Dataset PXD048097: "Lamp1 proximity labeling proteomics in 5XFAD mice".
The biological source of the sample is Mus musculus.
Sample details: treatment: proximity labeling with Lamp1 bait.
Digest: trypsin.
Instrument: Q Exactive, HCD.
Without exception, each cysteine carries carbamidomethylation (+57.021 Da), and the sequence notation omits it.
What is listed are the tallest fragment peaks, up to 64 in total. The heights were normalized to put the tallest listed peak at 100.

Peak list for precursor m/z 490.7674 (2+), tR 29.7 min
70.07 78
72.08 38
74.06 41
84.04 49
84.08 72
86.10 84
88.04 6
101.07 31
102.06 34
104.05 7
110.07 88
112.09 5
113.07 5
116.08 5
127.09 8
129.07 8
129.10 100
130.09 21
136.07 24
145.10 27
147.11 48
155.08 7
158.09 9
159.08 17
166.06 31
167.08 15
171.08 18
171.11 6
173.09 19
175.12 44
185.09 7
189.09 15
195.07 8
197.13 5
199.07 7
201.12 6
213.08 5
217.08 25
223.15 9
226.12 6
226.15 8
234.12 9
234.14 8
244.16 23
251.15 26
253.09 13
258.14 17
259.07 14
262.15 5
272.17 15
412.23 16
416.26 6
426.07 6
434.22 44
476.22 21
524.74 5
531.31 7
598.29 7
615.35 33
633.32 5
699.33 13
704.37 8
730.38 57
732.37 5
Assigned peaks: 110.07: imm(H) | 86.10: imm(L/I) | 730.38: y6 | 84.04: imm(Q-NH3) | 434.22: y7^2 | 175.12: y1 | 615.35: y5 | 101.07: imm(Q) | 251.15: b2 | 158.09: y1-NH3 | 223.15: a2 | 88.04: imm(D) | 416.26: y3 | 112.09: imm(R-NH3)
Proposed peptide: IHDAQLQR
How sure: fairly high
Also possible: nothing close
Precursor error: +0.3 ppm; Share of listed intensity explained: 35%; Cleavages seen: 5 of 7; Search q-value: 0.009; Source protein: Aspartate--tRNA ligase, mitochondrial (Dars2, Q8BIP0); Protein's organism: Mus musculus; Observed mass: 979.520 Da; Order not shown by the fragments: A4-Q5, L6-Q7